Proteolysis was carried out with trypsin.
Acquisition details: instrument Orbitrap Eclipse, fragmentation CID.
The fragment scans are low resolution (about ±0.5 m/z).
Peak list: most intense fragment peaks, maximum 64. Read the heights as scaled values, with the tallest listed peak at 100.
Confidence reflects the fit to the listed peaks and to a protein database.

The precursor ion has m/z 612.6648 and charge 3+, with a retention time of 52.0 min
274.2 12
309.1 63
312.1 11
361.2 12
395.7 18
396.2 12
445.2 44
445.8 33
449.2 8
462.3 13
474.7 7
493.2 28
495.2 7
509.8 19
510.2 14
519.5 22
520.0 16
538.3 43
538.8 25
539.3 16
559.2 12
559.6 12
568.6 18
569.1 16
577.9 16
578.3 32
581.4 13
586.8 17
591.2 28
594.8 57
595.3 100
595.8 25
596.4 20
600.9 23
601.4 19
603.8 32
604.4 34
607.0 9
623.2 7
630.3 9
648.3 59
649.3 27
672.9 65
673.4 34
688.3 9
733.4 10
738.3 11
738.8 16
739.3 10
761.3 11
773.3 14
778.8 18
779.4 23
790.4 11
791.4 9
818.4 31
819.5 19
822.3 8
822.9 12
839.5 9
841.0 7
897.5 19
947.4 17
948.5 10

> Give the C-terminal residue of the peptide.
That is arginine (R).

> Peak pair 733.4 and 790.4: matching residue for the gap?
The step is 57.0; glycine (G) has residue mass 57.0 and matches it.

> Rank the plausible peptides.
[TMTpro]-TAAGQGVEGIGETSVR (secure, 99%)

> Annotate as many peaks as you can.
274.2 y2, 361.2 y3, 445.2 b7^2 or y4-NH3, 449.2 a2, 462.3 y4, 474.7 y9^2, 509.8 b8^2, 538.3 b9^2, 591.2 y5, 595.3 b10^2, 623.2 b11^2, 630.3 y6-H2O, 648.3 y6, 649.3 y6 13C, 733.4 b5, 738.3 b13^2, 761.3 y7, 790.4 b6, 818.4 y8, 819.5 y8 13C, 947.4 y9, 948.5 y9 13C

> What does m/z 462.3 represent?
Identity of m/z 462.3: y4 - the last 4 residues (TSVR), charge 1+.

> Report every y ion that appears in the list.
y2, y3, y4, y5, y6, y7, y8 and y9.

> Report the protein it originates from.
Transcriptional regulator, DeoR family (KY5_1643c, A0A291Q4J8), residues 88 to 103.

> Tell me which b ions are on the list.
b5, b6, b8, b9, b10, b11 and b13.